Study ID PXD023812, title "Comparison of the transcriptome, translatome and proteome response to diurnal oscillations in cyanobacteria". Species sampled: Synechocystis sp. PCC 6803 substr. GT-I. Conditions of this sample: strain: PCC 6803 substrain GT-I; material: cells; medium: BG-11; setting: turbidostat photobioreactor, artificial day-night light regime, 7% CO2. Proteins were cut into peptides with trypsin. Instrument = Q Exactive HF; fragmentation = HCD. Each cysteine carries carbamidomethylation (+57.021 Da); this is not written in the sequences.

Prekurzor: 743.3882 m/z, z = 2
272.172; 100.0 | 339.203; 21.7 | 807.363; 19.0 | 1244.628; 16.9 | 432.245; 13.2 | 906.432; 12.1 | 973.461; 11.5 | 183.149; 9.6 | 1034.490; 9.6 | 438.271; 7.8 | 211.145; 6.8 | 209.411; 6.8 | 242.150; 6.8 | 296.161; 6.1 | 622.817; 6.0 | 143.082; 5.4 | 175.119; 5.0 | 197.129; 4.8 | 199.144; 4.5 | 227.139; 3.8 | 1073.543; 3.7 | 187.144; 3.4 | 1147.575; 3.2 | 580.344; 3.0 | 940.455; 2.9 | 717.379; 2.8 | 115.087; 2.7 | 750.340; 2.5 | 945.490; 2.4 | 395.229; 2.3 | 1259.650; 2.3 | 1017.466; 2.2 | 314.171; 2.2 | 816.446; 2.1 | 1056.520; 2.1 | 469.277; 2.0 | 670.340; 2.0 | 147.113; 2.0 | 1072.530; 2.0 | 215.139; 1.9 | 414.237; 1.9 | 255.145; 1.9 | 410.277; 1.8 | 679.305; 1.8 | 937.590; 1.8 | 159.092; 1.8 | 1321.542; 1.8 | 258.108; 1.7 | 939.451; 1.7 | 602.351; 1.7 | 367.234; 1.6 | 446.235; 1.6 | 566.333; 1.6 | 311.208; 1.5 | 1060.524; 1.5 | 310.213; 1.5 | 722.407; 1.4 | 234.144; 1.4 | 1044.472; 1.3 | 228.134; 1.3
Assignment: AAVPLQVGAEYDPR
How sure: 99%
Chemical formula: C66H104N18O21
Calculated mass: 1484.7623 Da
Backbone bonds with an ion: 10 of 13
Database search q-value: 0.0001
Protein: UvrABC system protein B (uvrB, Q55170)
Protein positions: 158-171
Protein's organism: Synechocystis sp.
Order taken from the database: E10-D12
Peak labels:
ion	m/z
y2+	272.172
b4+	339.203
y7+	807.363
y11+	1244.628
y8+	906.432
internal PL-CO	183.149
y9+	1034.490
internal VPLQ	438.271
internal PL	211.145
b3+	242.150
y11++	622.817
b2+	143.082
y1+	175.119
internal VP	197.129
y10+	1147.575
b6+	580.344
a2+	115.087
y6+	750.340
y9-NH3+	1017.466
y2-NH3+	255.145
y5+	679.305
internal GAE	258.108
internal PLQVGA	566.333
a4+	311.208
internal VPL	310.213
internal QV	228.134